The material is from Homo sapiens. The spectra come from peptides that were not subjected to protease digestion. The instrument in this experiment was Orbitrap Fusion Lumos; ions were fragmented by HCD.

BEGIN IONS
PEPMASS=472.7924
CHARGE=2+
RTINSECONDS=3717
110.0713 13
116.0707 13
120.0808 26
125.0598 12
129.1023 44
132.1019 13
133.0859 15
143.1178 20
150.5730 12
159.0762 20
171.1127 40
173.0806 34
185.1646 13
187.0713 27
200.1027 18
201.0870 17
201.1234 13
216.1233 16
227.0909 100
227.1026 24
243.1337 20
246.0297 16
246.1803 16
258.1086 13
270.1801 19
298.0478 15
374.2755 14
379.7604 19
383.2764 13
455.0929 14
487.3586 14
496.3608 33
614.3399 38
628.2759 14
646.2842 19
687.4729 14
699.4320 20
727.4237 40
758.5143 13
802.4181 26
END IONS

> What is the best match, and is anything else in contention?
ADASLLKKV [firm]

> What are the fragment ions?
159.0762: a2; 187.0713: b2; 246.1803: y2; 258.1086: b3; 374.2755: y3; 379.7604: y7^2; 487.3586: y4; 687.4729: y6; 758.5143: y7